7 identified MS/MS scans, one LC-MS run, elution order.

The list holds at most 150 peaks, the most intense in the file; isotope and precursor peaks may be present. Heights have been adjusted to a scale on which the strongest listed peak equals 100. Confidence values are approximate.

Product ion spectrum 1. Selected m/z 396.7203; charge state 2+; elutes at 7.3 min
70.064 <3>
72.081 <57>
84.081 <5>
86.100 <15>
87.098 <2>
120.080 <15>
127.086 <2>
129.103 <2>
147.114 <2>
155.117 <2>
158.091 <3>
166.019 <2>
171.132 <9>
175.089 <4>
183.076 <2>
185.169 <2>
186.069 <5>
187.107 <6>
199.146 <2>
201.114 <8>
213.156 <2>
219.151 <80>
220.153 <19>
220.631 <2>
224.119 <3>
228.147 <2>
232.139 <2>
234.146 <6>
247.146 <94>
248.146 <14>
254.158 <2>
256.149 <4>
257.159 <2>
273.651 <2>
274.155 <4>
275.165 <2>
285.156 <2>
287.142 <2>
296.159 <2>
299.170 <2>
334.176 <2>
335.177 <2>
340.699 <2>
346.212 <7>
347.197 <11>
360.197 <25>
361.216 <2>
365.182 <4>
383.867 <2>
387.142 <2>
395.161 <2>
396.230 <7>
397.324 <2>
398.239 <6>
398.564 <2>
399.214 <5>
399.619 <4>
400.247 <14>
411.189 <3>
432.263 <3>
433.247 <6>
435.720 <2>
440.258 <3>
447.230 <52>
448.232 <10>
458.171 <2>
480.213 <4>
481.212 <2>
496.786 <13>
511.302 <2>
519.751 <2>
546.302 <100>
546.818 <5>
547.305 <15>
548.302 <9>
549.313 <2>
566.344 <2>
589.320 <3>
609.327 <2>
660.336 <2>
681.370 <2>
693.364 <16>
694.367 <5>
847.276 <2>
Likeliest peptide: VFVSGAGR
Chance of being right: 99%
Molecular formula: C35H57N11O10 | Monoisotopic mass: 791.4290 Da | Bond coverage: 5 of 7 | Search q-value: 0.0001 | Neutral mass: 791.426 Da
Peak annotations:
| m/z | ion |
|---|---|
| 546.302 | y6 |
| 247.146 | b2 |
| 219.151 | a2 |
| 72.081 | imm(V) |
| 447.230 | y5 |
| 360.197 | y4 |
| 220.153 | a2+i |
| 693.364 | y7 |
| 547.305 | y6+i |
| 120.080 | imm(F) |
| 448.232 | y5+i |
| 346.212 | b3 |
| 433.247 | b4 |
| 187.107 | int VS |
| 694.367 | y7+i |
| 158.091 | y1-NH3 |
| 224.119 | y5^2 |
| 273.651 | y6^2 |
| 232.139 | y2 |
| 334.176 | int FVS |

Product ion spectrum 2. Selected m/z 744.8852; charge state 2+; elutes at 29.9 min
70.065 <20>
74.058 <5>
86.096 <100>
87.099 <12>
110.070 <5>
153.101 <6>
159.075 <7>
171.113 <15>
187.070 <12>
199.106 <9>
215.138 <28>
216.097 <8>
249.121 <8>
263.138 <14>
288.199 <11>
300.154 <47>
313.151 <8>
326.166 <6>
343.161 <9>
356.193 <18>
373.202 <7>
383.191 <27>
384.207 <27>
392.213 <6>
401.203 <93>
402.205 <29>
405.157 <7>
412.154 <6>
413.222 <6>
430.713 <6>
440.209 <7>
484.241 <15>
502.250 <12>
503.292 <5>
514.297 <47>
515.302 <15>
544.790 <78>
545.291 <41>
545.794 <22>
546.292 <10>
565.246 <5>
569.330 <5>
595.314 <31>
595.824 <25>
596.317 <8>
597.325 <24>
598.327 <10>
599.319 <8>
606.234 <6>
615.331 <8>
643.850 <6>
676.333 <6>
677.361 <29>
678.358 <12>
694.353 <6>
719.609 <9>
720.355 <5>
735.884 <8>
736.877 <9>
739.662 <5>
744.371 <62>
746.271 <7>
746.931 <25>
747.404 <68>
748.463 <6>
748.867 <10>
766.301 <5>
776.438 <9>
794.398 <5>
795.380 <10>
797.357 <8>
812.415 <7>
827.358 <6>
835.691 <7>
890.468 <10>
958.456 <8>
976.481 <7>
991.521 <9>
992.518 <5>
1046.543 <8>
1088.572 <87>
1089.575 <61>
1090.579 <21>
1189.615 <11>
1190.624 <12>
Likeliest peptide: ADITPTNVYPELR
Chance of being right: 99%
Molecular formula: C66H105N17O22 | Monoisotopic mass: 1487.7620 Da | Bond coverage: 9 of 12 | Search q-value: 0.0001 | Neutral mass: 1487.756 Da
Peak annotations:
| m/z | ion |
|---|---|
| 86.096 | imm(L/I) |
| 401.203 | b4 |
| 1088.572 | y9 |
| 544.790 | y9^2 |
| 1089.575 | y9+i |
| 514.297 | y4 |
| 300.154 | b3 |
| 545.291 | y9^2+i |
| 595.314 | y10^2 |
| 677.361 | y5 |
| 402.205 | b4+i |
| 215.138 | int IT |
| 383.191 | b4-H2O |
| 545.794 | y9^2+2i |
| 1090.579 | y9+2i |
| 70.065 | imm(P) |
| 515.302 | y4+i |
| 171.113 | int TP-CO |
| 263.138 | int VY |
| 678.358 | y5+i |
| 87.099 | imm(L/I)+i |
| 1190.624 | y10+i |
| 187.070 | b2 |
| 1189.615 | y10 |
| 288.199 | y2 |
| 890.468 | y7 |
| 546.292 | y9^2+3i |
| 795.380 | b8-NH3 |
| 991.521 | y8 |
| 199.106 | int TP |
| 776.438 | y6 |
| 735.884 | parent-H2O^2 |
| 313.151 | int PTN |
| 216.097 | int TN |
| 958.456 | b9-NH3 |
| 159.075 | a2 |
| 812.415 | b8 |
| 794.398 | b8-H2O |
| 992.518 | y8+i |

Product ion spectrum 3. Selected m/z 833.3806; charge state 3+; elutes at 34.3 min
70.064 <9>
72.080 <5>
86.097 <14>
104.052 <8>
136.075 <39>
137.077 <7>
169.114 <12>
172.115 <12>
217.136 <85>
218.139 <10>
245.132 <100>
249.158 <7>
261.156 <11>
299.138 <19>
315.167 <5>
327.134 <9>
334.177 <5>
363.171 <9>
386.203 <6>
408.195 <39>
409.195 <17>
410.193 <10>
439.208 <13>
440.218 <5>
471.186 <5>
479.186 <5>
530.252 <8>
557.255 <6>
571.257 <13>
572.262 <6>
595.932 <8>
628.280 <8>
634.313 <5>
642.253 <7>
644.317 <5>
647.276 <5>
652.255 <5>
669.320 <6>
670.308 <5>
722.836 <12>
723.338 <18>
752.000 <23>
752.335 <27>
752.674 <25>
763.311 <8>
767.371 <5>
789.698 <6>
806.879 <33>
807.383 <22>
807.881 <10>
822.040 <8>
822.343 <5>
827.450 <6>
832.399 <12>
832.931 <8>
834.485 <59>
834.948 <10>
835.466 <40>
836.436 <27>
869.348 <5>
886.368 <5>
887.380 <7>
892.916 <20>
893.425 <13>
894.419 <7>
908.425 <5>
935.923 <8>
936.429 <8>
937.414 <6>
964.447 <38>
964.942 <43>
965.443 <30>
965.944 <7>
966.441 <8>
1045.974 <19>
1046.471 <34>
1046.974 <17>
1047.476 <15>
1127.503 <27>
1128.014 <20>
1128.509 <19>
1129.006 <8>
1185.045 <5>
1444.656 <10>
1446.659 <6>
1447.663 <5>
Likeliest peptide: MLYYGSGNPAPWNETMRPGDNK
Chance of being right: 90%
Molecular formula: C109H160N30O34S2 | Monoisotopic mass: 2497.1155 Da | Bond coverage: 9 of 21 | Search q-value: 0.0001 | Neutral mass: 2497.120 Da
Peak annotations:
| m/z | ion |
|---|---|
| 245.132 | b2 |
| 217.136 | a2 |
| 964.942 | y18^2+i |
| 408.195 | b3 |
| 136.075 | imm(Y) |
| 964.447 | y18^2 |
| 1046.471 | y19^2+i |
| 806.879 | y14^2 |
| 965.443 | y18^2+2i |
| 1127.503 | y20^2 |
| 752.335 | y20^3+i |
| 752.674 | y20^3+2i |
| 752.000 | y20^3 |
| 807.383 | y14^2+i |
| 1128.014 | y20^2+i |
| 299.138 | int YY-CO |
| 1128.509 | y20^2+2i |
| 1045.974 | y19^2 |
| 723.338 | y12^2+i |
| 409.195 | b3+i |
| 1046.974 | y19^2+2i |
| 1047.476 | y19^2+3i |
| 86.097 | imm(L/I) |
| 571.257 | b4 |
| 722.836 | y12^2 |
| 261.156 | y2 |
| 807.881 | y14^2+2i |
| 218.139 | a2+i |
| 1444.656 | y12 |
| 327.134 | int YY |
| 70.064 | imm(P) |
| 104.052 | imm(M) |
| 936.429 | y17^2+i |
| 628.280 | b5 |
| 935.923 | y17^2 |
| 530.252 | y5 |
| 1129.006 | y20^2+3i |
| 137.077 | imm(Y)+i |
| 965.944 | y18^2+3i |
| 572.262 | b4+i |
| 669.320 | y6-NH3 |
| 789.698 | y21^3 |
| 440.218 | int LYY |
| 869.348 | b8-NH3 |
| 471.186 | int YYGS |
| 886.368 | b8 |

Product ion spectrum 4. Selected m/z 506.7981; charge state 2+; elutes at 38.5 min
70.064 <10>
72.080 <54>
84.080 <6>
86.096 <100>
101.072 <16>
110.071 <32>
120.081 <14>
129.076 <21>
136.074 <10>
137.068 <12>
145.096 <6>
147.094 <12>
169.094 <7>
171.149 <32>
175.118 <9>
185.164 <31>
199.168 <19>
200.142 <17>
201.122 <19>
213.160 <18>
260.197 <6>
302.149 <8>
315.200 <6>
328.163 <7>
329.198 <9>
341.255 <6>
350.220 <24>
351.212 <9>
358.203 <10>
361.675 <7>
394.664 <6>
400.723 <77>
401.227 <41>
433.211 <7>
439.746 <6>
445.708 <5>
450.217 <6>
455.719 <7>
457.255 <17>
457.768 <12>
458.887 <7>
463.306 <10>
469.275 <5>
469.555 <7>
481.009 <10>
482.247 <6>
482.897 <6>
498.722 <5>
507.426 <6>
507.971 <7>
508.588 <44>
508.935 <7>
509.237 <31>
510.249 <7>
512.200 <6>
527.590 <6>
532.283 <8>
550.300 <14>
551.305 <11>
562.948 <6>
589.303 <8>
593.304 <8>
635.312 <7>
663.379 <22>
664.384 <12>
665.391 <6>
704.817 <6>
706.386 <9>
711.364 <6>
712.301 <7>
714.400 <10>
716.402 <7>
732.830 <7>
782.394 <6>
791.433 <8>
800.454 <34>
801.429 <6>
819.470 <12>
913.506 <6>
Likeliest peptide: VLHLDFLR
Chance of being right: 95%
Molecular formula: C48H77N13O11 | Monoisotopic mass: 1011.5866 Da | Bond coverage: 4 of 7 | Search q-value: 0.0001 | Neutral mass: 1011.582 Da
Peak annotations:
| m/z | ion |
|---|---|
| 86.096 | imm(L/I) |
| 400.723 | y6^2 |
| 72.080 | imm(V) |
| 401.227 | y6^2+i |
| 800.454 | y6 |
| 110.071 | imm(H) |
| 185.164 | a2 |
| 350.220 | b3 |
| 663.379 | y5 |
| 213.160 | b2 |
| 120.081 | imm(F) |
| 550.300 | y4 |
| 664.384 | y5+i |
| 463.306 | b4 |
| 175.118 | y1 |
| 532.283 | y4-H2O |
| 665.391 | y5+2i |

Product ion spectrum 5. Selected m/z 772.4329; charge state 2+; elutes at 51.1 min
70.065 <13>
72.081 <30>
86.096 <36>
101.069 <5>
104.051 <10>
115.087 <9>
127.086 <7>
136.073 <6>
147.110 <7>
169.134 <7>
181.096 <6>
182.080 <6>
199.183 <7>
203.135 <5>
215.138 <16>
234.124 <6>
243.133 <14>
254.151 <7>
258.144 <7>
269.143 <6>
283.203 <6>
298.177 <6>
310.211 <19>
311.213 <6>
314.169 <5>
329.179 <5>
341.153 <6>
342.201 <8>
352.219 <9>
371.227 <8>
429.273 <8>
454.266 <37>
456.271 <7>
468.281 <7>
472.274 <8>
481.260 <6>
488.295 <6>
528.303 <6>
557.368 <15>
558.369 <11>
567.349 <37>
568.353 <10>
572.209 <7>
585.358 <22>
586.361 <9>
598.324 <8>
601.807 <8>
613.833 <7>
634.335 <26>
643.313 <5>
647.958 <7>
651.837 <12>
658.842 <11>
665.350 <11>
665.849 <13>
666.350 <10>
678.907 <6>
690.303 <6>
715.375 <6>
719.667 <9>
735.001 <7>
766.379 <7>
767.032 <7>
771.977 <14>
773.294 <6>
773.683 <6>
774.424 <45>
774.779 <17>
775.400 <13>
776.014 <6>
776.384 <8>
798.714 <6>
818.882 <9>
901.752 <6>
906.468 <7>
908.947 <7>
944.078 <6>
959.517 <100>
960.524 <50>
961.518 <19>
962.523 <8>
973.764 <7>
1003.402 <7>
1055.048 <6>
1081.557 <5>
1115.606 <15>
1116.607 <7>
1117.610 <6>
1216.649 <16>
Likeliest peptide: LTITGVPDLPGVAYK
Chance of being right: 90%
Molecular formula: C72H118N16O21 | Monoisotopic mass: 1542.8657 Da | Bond coverage: 5 of 14 | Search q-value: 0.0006 | Neutral mass: 1542.851 Da
Peak annotations:
| m/z | ion |
|---|---|
| 959.517 | y9 |
| 960.524 | y9+i |
| 567.349 | b6-H2O |
| 86.096 | imm(L/I) |
| 72.081 | imm(V) |
| 585.358 | b6 |
| 310.211 | b3-H2O |
| 1216.649 | y12 |
| 215.138 | b2 |
| 1115.606 | y11 |
| 70.065 | imm(P) |
| 568.353 | b6-H2O+i |
| 586.361 | b6+i |
| 371.227 | int ITGV |
| 429.273 | b4 |
| 258.144 | int TGV |
| 147.110 | y1 |
| 1116.607 | y11+i |
| 468.281 | b5-H2O |
| 254.151 | int GVP |
| 1117.610 | y11+2i |
| 136.073 | imm(Y) |
| 311.213 | b3-H2O+i |

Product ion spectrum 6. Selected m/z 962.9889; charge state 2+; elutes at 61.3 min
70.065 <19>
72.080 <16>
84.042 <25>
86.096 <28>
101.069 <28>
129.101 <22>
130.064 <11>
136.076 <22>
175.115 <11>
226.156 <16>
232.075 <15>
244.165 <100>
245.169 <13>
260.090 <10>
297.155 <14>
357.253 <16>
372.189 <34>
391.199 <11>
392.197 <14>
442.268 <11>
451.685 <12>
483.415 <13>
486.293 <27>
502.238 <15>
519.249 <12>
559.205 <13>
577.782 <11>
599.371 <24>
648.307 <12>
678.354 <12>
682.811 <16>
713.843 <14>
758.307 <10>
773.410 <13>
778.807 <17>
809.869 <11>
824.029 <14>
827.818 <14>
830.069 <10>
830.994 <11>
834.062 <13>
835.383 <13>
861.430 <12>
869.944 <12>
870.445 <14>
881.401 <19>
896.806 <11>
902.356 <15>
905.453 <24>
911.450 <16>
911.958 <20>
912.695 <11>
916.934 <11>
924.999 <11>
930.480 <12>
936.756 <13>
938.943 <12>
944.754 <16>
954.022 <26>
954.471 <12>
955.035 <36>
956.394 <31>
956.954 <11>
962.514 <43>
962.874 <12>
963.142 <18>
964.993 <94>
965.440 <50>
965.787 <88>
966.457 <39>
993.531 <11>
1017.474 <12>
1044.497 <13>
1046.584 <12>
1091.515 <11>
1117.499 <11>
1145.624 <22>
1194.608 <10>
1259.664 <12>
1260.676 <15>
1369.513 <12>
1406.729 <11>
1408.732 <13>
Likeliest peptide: VSQGFFNTTTGWIEIPK
Chance of being right: 99%
Molecular formula: C90H133N21O26 | Monoisotopic mass: 1923.9731 Da | Bond coverage: 9 of 16 | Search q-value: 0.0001 | Neutral mass: 1923.963 Da
Peak annotations:
| m/z | ion |
|---|---|
| 244.165 | y2 |
| 965.440 | b9-NH3 |
| 372.189 | b4 |
| 101.069 | imm(Q) |
| 86.096 | imm(L/I) |
| 486.293 | y4 |
| 599.371 | y5 |
| 129.101 | y1-H2O |
| 1145.624 | y10 |
| 70.065 | imm(P) |
| 357.253 | y3 |
| 226.156 | y2-H2O |
| 72.080 | imm(V) |
| 1260.676 | y11+i |
| 870.445 | y15^2+i |
| 297.155 | b3-H2O |
| 245.169 | y2+i |
| 861.430 | y15-NH3^2 |
| 1259.664 | y11 |
| 869.944 | y15^2 |
| 954.471 | parent-NH3^2 |
| 519.249 | b5 |
| 648.307 | b6-H2O |
| 1406.729 | y12 |

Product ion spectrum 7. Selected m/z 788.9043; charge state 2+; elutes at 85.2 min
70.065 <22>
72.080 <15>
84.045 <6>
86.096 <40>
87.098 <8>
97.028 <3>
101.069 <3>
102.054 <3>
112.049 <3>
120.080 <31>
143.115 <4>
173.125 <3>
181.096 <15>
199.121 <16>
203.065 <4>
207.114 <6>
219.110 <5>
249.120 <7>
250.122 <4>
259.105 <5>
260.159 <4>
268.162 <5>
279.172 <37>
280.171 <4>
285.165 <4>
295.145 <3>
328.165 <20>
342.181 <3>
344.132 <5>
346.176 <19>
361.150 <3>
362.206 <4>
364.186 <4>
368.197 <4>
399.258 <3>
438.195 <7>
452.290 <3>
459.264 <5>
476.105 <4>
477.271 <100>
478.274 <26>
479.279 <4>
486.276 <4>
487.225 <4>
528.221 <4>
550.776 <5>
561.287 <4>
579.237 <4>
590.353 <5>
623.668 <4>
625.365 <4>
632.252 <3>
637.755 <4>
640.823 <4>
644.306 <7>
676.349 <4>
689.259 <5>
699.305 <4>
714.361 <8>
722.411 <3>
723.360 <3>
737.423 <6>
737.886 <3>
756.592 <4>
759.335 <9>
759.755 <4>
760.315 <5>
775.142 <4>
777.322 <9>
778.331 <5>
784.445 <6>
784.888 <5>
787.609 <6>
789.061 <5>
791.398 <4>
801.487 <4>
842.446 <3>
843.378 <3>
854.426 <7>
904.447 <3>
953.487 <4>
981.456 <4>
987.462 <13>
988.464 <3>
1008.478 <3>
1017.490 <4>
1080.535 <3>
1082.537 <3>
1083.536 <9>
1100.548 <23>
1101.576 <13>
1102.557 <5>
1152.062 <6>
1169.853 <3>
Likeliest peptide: QMTMVDAPLIPTFI
Chance of being right: 90%
Molecular formula: C72H117N15O20S2 | Monoisotopic mass: 1575.8041 Da | Bond coverage: 5 of 13 | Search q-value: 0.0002 | Neutral mass: 1575.794 Da
Peak annotations:
| m/z | ion |
|---|---|
| 477.271 | y4 |
| 86.096 | imm(L/I) |
| 279.172 | y2 |
| 120.080 | imm(F) |
| 478.274 | y4+i |
| 1100.548 | b10 |
| 70.065 | imm(P) |
| 328.165 | int PTF-H2O |
| 346.176 | int PTF |
| 72.080 | imm(V) |
| 987.462 | b9 |
| 777.322 | b7 |
| 87.098 | imm(L/I)+i |
| 84.045 | imm(Q-NH3) |
| 689.259 | b6-NH3 |
| 778.331 | b7+i |
| 590.353 | y5 |
| 459.264 | y4-H2O |
| 344.132 | b3-NH3 |
| 479.279 | y4+2i |
| 362.206 | y3-H2O |
| 1082.537 | b10-H2O |
| 101.069 | a1 |
| 361.150 | b3 |
| 988.464 | b9+i |

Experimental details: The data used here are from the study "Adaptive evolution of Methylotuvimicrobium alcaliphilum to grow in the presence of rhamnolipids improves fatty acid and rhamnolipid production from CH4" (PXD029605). Species: Methylotuvimicrobium alcaliphilum 20Z. Batch cultures in 10 ml Pi medium (3% NaCl) under methane:air at 30°C; cells harvested at 24 and 48 h, stored at −80°C; whole-proteome digestion and LC-MS/MS per published protocol; label-free NSAF quantification. Conditions of this sample: material: cells; medium: Pi medium with methane. Protease for the digest: trypsin. Tandem mass spectra were obtained on 6550 iFunnel Q-TOF LC/MS.